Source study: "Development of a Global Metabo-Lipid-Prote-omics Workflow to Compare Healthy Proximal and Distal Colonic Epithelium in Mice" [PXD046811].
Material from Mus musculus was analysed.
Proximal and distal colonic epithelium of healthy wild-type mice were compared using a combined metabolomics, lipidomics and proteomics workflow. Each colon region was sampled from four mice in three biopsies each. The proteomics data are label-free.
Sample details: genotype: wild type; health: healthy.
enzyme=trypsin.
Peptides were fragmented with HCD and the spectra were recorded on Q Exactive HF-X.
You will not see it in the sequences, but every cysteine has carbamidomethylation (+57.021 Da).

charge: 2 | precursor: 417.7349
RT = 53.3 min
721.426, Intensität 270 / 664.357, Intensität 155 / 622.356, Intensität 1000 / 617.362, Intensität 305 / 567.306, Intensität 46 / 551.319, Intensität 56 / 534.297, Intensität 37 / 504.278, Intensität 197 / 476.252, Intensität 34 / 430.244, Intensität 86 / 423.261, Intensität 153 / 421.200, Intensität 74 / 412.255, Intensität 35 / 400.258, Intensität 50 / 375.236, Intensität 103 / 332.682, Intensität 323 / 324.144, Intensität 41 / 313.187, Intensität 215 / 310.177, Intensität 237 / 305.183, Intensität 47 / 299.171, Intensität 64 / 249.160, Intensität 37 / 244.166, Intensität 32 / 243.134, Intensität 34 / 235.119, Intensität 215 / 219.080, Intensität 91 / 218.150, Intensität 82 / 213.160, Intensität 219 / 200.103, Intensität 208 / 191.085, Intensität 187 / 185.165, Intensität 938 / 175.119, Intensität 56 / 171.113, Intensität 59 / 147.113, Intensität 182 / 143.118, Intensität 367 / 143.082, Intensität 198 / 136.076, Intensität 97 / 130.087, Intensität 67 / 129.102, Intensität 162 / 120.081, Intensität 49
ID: GLPHWPK, 0.99
Mods: none; Theoretical neutral mass: 833.4548 Da; Mass error: +0.5 ppm; Intensity explained: 22%; Cleavages seen: 5 of 6; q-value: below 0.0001; Organism: Mus musculus
Assignments: 129.10 [y1-H2O]; 130.09 [y1-NH3]; 143.12 [a2]; 147.11 [y1]; 171.11 [b2]; 244.17 [y2]; 332.68 [y5++]; 430.24 [y3]; 567.31 [y4]; 664.36 [y5]
Another precursor seems to contribute: LVAQLYK/2 at m/z 417.76, with 213.16 [b2]; 310.18 [y2]; 412.26 [b4]; 423.26 [y3]; 551.32 [y4]; 622.36 [y5]; 721.43 [y6]